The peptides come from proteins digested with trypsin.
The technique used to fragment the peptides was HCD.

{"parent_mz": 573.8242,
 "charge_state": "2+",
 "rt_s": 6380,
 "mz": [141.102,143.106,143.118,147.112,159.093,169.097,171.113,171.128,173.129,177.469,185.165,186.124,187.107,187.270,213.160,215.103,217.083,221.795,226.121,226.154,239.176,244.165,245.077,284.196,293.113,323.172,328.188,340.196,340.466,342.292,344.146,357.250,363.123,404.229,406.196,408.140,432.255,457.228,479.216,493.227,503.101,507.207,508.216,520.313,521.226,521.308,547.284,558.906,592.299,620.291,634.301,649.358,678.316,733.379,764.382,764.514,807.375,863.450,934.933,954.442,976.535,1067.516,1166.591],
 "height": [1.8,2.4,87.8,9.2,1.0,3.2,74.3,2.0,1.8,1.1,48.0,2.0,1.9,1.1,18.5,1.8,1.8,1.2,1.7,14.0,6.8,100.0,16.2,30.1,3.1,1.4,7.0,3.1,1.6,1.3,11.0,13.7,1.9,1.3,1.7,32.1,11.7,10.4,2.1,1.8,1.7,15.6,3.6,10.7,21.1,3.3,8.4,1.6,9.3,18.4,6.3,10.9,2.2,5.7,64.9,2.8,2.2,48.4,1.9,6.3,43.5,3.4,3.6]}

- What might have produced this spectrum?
    AVLVDEYLPK: almost certain

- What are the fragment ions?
  143.118: a2, 147.112: y1, 171.113: b2, 185.165: int VL-CO, 187.107: int VD-CO, 213.160: int VL, 215.103: int VD, 217.083: int DE-CO, 226.154: y2-H2O, 244.165: y2, 245.077: int DE, 284.196: b3, 293.113: int EY, 328.188: int LVD, 344.146: int VDE, 357.250: y3, 406.196: int EYL, 408.140: int DEY, 457.228: int LVDE, 507.207: int VDEY, 520.313: y4, 521.226: int DEYL, 649.358: y5, 764.382: y6, 863.450: y7, 976.535: y8